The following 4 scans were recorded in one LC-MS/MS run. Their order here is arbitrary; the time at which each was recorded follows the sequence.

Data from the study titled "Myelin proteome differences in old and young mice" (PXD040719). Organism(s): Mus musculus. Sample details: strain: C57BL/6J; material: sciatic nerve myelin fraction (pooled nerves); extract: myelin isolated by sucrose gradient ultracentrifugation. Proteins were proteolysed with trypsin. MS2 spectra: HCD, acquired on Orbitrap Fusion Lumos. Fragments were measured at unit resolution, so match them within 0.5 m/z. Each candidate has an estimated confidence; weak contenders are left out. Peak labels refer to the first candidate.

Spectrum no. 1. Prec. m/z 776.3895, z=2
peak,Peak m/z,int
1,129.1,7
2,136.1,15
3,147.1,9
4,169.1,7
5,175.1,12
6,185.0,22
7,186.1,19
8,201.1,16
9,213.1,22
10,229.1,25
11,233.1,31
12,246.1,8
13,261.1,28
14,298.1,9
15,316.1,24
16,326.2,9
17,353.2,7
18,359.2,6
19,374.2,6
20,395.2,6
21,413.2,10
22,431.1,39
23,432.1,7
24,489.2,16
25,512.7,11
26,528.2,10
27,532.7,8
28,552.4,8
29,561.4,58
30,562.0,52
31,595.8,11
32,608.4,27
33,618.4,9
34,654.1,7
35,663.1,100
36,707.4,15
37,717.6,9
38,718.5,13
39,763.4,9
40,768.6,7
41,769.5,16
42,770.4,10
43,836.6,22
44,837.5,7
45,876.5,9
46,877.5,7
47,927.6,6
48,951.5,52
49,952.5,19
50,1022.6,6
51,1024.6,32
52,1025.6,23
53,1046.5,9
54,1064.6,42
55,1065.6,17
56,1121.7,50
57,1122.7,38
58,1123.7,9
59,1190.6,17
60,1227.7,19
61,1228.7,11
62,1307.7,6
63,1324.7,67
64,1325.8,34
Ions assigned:
mz,ion
129.1,y1-H2O
147.1,y1
185.0,a2
213.1,b2
229.1,y2-NH3
246.1,y2
298.1,b3-H2O
316.1,b3
359.2,y3
413.2,b4-H2O
431.1,b4
432.1,b4 iso1
528.2,b5
552.4,y11-H2O(2+)
561.4,y11(2+)
769.5,y7
770.4,y7 iso1
927.6,y9
1024.6,y10
1025.6,y10 iso1
1121.7,y11
1122.7,y11 iso1
Proposed sequence: DPCDPPGTPEAIIVK (secure)
Elution time: 30.9 minutes

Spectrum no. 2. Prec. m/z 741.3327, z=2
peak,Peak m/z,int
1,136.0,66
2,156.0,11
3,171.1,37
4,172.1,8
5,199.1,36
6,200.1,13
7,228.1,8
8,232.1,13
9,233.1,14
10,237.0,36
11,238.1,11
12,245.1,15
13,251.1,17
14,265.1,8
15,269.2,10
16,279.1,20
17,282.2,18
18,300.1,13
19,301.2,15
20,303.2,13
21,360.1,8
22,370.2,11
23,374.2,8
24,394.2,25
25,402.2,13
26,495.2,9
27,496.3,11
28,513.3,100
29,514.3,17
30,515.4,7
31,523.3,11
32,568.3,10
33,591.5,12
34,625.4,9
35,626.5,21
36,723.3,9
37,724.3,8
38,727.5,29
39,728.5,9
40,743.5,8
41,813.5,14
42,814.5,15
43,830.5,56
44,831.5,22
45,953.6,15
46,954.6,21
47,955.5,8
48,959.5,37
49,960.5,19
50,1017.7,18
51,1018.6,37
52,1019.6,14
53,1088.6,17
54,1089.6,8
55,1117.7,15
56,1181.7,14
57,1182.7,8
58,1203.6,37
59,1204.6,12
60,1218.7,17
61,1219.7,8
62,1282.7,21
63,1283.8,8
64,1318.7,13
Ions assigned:
mz,ion
232.1,y2
251.1,a2
279.1,b2
303.2,y3
394.2,b3
495.2,a4 or y5-H2O
496.3,y5-NH3
513.3,y5
514.3,y5 iso1
523.3,b4
626.5,y6
727.5,y7
728.5,y7 iso1
830.5,y8
831.5,y8 iso1
959.5,y9
960.5,y9 iso1
1088.6,y10
1089.6,y10 iso1
1203.6,y11
1204.6,y11 iso1
1318.7,y12
Proposed sequence: YDDEECTLPIAGR (secure)
Elution time: 29.8 minutes

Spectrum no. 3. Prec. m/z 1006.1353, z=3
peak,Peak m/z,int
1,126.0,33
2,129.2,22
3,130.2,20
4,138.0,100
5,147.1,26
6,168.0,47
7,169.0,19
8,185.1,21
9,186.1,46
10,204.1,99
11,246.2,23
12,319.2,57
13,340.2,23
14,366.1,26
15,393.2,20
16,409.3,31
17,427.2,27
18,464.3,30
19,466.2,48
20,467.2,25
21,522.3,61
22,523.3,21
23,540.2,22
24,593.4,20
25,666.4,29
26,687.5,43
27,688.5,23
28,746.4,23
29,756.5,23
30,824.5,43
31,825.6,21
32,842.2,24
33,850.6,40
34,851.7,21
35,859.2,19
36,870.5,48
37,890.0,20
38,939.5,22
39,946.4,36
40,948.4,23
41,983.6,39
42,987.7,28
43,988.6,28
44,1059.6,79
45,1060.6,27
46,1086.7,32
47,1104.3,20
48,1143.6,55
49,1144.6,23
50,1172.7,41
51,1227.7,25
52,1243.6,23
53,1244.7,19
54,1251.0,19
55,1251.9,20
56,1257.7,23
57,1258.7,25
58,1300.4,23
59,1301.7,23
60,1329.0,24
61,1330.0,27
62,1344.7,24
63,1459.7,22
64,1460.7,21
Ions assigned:
mz,ion
129.2,y1-H2O
147.1,y1
246.2,y2
393.2,y3
464.3,y4
593.4,y5
746.4,b6
756.5,y6
859.2,y15(2+)
870.5,y7
946.4,b8
983.6,y8
1059.6,b9
1060.6,b9 iso1
1086.7,y9
1143.6,y10
1144.6,y10 iso1
1172.7,b10
1243.6,b11
1244.7,b11 iso1
1257.7,y11
1344.7,y12
1459.7,y13
1460.7,y13 iso1
Proposed sequence: MKEEEVEALLAGQEDSNGCINYEAFVK (secure)
Elution time: 41.1 minutes

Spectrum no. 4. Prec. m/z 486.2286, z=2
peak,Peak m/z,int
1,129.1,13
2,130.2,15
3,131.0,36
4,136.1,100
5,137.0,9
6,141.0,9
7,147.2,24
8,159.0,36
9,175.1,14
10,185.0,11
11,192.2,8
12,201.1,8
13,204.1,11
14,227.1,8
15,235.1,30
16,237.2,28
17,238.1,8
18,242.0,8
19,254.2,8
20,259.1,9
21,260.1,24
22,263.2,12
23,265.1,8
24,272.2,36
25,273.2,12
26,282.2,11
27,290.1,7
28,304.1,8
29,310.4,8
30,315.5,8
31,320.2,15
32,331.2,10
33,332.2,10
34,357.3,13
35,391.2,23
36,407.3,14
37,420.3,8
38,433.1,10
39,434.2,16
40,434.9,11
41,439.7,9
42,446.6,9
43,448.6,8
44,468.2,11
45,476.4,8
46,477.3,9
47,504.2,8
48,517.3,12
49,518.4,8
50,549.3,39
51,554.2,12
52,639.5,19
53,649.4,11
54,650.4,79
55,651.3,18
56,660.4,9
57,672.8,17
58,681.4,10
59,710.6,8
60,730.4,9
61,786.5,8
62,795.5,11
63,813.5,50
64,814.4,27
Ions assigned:
mz,ion
129.1,y1-H2O
131.0,a2
136.1,Imm-Y
141.0,b2-H2O
147.2,y1
159.0,b2
242.0,y2-H2O
260.1,y2
304.1,b3-H2O
331.2,y3
407.3,y7(2+)
434.2,y4
448.6,y8-H2O(2+)
477.3,p-H2O(2+)
549.3,y5
650.4,y6
651.3,y6 iso1
813.5,y7
814.4,y7 iso1
Proposed sequence: GTYTDCAIK (secure)
Elution time: 21.3 minutes